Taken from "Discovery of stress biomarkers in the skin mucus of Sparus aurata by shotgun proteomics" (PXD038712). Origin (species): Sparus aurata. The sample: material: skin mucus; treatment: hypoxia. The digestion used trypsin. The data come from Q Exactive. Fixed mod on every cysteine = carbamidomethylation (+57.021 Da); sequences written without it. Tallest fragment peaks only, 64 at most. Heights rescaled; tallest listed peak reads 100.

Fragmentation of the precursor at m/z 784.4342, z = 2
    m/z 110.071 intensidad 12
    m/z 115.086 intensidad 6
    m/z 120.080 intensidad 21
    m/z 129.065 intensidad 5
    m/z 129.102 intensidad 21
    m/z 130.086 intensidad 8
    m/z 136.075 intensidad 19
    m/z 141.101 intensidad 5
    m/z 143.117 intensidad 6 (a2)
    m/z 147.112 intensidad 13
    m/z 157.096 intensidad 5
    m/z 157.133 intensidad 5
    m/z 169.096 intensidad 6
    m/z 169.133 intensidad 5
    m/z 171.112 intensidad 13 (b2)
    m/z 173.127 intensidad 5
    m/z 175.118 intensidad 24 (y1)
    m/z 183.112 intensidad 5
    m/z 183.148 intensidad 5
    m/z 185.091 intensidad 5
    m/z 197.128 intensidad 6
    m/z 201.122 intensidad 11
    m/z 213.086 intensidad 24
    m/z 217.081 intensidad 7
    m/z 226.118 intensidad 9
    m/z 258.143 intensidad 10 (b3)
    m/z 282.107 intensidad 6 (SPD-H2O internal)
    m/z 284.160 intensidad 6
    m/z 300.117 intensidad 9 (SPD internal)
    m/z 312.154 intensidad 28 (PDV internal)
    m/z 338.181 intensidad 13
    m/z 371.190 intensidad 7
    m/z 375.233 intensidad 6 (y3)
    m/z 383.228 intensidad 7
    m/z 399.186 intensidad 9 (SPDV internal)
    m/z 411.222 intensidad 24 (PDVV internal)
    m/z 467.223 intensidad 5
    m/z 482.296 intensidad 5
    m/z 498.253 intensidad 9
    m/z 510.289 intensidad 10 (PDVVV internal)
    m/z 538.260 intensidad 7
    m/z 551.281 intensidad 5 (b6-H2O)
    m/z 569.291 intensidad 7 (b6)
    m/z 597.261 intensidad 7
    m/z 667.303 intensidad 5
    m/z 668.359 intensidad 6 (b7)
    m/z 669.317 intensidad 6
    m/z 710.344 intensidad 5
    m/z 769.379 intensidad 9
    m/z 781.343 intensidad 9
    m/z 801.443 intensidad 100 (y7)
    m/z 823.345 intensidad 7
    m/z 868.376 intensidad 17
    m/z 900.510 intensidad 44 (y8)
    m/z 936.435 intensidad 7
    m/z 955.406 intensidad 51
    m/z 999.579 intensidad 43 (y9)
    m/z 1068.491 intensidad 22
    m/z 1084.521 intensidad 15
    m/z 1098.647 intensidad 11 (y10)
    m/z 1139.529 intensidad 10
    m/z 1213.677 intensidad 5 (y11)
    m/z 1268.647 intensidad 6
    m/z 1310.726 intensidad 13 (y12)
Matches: {"VASPDVVVPTLDTVR": "90%"}
Modifications: none | Chemical formula: C69H118N18O23 | Monoisotopic mass: 1566.8617 Da | Intensity explained: 46% | Bond coverage: 9 of 14 | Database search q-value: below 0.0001 | Source protein: Cytoplasmic dynein 1 heavy chain 1 (DYNC1H1, A0A671V6I0) | Protein positions: 2558-2572 | Species: Sparus aurata | Observed mass: 1566.854 Da | Order not shown by the fragments: V1-A2, P9-D12, T13-V14